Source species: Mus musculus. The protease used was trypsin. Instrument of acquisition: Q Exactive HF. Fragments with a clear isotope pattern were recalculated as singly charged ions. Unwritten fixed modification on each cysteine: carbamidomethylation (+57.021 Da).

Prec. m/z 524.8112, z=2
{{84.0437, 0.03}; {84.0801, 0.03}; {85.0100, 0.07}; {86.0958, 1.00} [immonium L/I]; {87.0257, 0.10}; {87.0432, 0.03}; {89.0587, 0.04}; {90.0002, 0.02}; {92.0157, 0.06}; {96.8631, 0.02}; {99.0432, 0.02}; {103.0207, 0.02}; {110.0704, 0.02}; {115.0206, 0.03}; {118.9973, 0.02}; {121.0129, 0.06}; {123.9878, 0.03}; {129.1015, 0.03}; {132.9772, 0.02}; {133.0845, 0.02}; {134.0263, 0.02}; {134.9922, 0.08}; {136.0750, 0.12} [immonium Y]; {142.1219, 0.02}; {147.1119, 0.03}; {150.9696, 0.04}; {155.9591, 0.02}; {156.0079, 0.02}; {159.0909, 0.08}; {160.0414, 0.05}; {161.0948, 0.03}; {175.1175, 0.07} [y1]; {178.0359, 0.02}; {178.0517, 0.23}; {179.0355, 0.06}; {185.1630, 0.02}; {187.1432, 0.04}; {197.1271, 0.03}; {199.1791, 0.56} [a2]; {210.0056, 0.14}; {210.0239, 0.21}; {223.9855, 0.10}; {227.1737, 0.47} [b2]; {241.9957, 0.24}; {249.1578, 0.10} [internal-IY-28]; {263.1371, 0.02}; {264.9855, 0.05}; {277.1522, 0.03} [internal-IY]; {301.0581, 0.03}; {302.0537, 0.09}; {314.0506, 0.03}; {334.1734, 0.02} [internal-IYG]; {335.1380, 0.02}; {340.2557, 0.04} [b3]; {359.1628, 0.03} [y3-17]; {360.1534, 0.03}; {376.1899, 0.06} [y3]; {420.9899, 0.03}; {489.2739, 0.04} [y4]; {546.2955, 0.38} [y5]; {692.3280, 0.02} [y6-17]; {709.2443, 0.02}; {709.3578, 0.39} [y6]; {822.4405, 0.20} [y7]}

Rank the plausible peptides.
LLIYGISNR
ID confidence: confident, 99%

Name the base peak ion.
At m/z 86.0958: immonium L/I, corresponding to the immonium ion of leucine or isoleucine.